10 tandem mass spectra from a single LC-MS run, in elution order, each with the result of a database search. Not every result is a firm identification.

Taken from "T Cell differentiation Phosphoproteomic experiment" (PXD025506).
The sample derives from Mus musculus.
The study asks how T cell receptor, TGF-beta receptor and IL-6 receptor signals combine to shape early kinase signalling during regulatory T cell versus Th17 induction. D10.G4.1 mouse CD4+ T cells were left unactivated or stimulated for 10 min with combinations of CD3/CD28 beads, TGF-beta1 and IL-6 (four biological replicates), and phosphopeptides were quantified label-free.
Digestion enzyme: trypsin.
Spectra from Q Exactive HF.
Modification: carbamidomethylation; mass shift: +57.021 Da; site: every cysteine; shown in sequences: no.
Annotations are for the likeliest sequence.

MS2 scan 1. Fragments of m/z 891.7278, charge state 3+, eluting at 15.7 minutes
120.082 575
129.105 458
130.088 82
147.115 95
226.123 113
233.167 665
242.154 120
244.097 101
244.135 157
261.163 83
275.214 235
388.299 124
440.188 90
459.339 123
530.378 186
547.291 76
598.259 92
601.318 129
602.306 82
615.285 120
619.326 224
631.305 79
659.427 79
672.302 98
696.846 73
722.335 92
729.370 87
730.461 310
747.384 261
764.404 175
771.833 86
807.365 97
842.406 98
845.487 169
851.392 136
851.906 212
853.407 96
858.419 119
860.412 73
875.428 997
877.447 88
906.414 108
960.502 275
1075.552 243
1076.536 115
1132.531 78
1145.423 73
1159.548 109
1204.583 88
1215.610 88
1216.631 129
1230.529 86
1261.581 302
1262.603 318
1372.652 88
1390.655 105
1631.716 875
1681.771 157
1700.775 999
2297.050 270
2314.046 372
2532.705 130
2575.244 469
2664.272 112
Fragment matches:
1700.775,y17-H3PO4
875.428,b7
233.167,a2
120.082,immonium F
129.105,y1-H2O
730.461,y7
1261.581,y12
960.502,y9
747.384,b6
1075.552,y10
275.214,y2
619.326,b5
530.378,y5
845.487,y8
244.135,b4-NH3^2+
388.299,y3
459.339,y4
858.419,b7-NH3
1390.655,y13
147.115,y1
1204.583,y11
1372.652,y13-H2O
729.370,b6-H2O
261.163,b2
130.088,y1-NH3
631.305,y12^2+
659.427,y6
Peptide: FIDKDQQPSGS(+79.97)EGEDDDAEAALKK - possible, 60% / FIDKDQQPS(+79.97)GSEGEDDDAEAALKK - unlikely, 25%
Too few site-determining ions to place the modification firmly.

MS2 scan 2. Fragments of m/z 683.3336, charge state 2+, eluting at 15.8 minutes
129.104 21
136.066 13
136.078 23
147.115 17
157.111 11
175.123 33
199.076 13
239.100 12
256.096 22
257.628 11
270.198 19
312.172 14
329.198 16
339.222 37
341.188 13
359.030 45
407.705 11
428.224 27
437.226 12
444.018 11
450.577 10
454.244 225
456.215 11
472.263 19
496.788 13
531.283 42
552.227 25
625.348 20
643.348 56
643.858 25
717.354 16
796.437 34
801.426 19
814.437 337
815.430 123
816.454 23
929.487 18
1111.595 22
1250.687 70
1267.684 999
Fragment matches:
454.244,b4-H3PO4
339.222,b3-H3PO4
796.437,y8-H2O
175.123,y1
552.227,b4
1111.595,y11-H3PO4
270.198,b2
929.487,y9
329.198,y3
312.172,y3-NH3
157.111,y1-H2O
Peptide: RIS(+79.97)DPLTSSPGR - probable, 90%

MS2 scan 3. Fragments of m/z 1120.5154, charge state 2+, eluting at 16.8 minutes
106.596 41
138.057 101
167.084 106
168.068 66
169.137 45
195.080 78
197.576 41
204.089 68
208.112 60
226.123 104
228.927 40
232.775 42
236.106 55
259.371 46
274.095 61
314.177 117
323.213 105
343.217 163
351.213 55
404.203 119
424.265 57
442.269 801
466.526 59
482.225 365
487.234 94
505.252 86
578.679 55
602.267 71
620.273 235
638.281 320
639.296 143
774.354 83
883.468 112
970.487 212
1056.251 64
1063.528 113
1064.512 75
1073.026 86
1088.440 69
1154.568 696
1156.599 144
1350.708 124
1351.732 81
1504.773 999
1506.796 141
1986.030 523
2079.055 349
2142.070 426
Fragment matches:
1504.773,y15
442.269,y4
1154.568,y11
1986.030,y20
482.225,int(PPATD)
638.281,b7-H3PO4
970.487,y9
1350.708,y13
883.468,y8
424.265,y4-H2O
Peptide: SS(+79.97)PPATDPGPVPSSPSQEPPTK - possible, 45% / S(+79.97)SPPATDPGPVPSSPSQEPPTK - unlikely, 35% / SSPPAT(+79.97)DPGPVPSSPSQEPPTK - unlikely, 10%
Too few site-determining ions to place the modification firmly.

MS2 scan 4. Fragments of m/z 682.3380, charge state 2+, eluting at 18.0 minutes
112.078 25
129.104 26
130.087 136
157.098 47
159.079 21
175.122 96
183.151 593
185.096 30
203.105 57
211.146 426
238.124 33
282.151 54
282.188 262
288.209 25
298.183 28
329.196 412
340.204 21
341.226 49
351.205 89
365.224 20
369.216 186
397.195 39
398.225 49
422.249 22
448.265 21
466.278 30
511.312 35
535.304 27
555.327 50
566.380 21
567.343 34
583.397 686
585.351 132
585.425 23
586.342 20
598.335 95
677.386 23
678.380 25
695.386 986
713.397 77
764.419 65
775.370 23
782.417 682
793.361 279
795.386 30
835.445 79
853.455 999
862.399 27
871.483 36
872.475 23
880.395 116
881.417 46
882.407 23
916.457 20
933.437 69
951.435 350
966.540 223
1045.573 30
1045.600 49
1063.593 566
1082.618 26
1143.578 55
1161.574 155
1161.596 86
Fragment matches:
853.455,y9-H3PO4
695.386,y7-H3PO4
782.417,y8-H3PO4
183.151,int(PL-CO)
1063.593,y11-H3PO4
211.146,int(PL)
329.196,y3
951.435,y9
793.361,y7
966.540,y10-H3PO4
369.216,int(PLAS)
1161.574,y11
880.395,y8
175.122,y1
598.335,y6-H3PO4
933.437,y9-H2O
203.105,b2
1143.578,y11-H2O
282.151,b3-H2O
511.312,y5-H3PO4
185.096,b2-H2O
862.399,y8-H2O
775.370,y7-H2O
159.079,int(AS)
Peptide: TTPLASPSLS(+79.97)PGR - probable, 95%

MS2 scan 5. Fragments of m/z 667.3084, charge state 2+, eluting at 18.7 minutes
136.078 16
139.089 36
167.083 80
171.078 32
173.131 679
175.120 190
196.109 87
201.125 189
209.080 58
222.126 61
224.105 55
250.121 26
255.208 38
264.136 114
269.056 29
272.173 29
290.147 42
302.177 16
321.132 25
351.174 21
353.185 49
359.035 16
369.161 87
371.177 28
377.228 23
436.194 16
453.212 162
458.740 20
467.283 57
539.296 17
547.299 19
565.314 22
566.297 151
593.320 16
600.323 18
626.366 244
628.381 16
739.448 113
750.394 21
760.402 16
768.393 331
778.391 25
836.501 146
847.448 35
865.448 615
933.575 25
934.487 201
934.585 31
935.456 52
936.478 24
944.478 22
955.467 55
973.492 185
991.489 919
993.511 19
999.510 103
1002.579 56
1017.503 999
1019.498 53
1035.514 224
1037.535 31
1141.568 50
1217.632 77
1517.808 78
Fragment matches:
173.131,a2
865.448,y7
768.393,y6
1035.514,y9-H3PO4
175.120,y1
201.125,b2
453.212,y3
566.297,y4
290.147,y2
136.078,immonium Y
302.177,b3
Peptide: SITS(+79.97)PTTLYDR - likely, 80% / SIT(+79.97)SPTTLYDR - unlikely, 15%
Too few site-determining ions to place the modification firmly.

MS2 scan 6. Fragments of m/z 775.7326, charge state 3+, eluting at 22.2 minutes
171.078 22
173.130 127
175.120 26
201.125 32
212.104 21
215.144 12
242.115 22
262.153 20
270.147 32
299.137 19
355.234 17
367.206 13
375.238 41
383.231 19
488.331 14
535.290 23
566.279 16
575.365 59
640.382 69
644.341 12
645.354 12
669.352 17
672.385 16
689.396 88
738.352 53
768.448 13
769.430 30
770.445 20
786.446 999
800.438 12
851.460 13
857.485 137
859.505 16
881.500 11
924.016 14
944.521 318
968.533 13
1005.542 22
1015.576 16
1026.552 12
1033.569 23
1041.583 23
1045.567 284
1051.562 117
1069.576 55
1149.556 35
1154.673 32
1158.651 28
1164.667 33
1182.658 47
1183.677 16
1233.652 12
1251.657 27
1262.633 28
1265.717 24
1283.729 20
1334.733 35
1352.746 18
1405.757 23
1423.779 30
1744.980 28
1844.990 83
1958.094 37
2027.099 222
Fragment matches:
786.446,y7
944.521,y9
1045.567,y10
2027.099,y20-H3PO4
857.485,y8
173.130,a2
689.396,y6
1844.990,y18
640.382,b6-H3PO4
1069.576,b11-H3PO4
738.352,b6
1182.658,b12-H3PO4
375.238,y3
1958.094,y19
270.147,b3-H3PO4
201.125,b2
769.430,y7-NH3
1158.651,y11
1262.633,b12-H2O
175.120,y1
535.290,b11-H3PO4^2+
242.115,int(PGS)
212.104,int(PN)
262.153,y2
299.137,int(PNS)
383.231,b4-H3PO4
968.533,b10-H3PO4
768.448,y7-H2O
881.500,b9-H3PO4
Peptide: SIS(+79.97)LTRPGSSTLTSAPNSILSR - probable, 85% / SISLT(+79.97)RPGSSTLTSAPNSILSR - unlikely, 5%
Too few site-determining ions to place the modification firmly.

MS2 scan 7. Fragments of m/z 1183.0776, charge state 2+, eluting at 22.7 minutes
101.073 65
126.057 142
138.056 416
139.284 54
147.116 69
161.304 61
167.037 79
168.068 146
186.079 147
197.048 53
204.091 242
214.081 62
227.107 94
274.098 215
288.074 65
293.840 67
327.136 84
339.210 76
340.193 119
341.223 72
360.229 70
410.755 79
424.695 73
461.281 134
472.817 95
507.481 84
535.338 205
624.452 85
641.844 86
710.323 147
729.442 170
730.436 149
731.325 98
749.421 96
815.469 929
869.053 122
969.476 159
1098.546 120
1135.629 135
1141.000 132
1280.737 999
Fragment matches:
1280.737,y13
815.469,y8
360.229,y3
147.116,y1
Peptide: GDGGSTTGLSAT(+79.97)PPASLPGSLTNVK - unlikely, 25% / GDGGSTTGLS(+79.97)ATPPASLPGSLTNVK - unlikely, 20% / GDGGS(+79.97)TTGLSATPPASLPGSLTNVK - unlikely, 5%
Too few site-determining ions to place the modification firmly.

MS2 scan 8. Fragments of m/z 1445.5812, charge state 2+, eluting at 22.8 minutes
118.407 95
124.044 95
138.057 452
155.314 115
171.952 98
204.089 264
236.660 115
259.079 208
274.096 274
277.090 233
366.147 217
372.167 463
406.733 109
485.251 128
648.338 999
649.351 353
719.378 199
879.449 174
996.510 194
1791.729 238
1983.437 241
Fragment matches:
648.338,y5
277.090,b2
259.079,b2-H2O
719.378,y6
485.251,b4-H2O
Peptide: EM(+15.99)LLEDVGS(+79.97)EEEPEEDDEAPFQEK - possible, 60%

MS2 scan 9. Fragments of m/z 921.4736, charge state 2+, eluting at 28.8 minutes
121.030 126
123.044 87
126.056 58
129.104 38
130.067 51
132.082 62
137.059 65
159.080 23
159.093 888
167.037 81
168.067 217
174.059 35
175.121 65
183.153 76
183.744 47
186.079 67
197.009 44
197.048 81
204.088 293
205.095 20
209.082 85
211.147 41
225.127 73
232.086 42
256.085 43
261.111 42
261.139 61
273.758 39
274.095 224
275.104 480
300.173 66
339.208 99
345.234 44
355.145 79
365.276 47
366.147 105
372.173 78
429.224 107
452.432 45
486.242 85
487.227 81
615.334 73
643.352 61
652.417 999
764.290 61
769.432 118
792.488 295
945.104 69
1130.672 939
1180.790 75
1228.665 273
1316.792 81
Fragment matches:
652.417,y6
1130.672,y11-H3PO4
159.093,immonium W
792.488,y8-H3PO4
1228.665,y11
486.242,b4
225.127,b2-H2O
300.173,int(LW)
175.121,y1
Peptide: (+42.01)-SLWGQPLQAS(+79.97)PPLAVR - probable, 90%

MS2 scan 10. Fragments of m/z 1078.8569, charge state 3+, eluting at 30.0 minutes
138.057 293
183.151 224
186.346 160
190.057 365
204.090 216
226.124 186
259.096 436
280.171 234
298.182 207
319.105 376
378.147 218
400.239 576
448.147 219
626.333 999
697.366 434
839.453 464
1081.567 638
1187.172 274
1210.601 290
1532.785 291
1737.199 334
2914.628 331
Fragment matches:
626.333,y6
1081.567,y13
400.239,y4
839.453,y9
319.105,b2
190.057,b1
280.171,int(LSP-H2O)
448.147,b3
378.147,int(PLS(+79.97))
298.182,int(LSP)
226.124,int(PGA)
Peptide: (+42.01)-M(+15.99)EEPLS(+79.97)PPPESGLLSPLLQGGGAAAAPEPGAR - possible, 40% / (+42.01)-M(+15.99)EEPLSPPPESGLLS(+79.97)PLLQGGGAAAAPEPGAR - unlikely, 15%
Too few site-determining ions to place the modification firmly.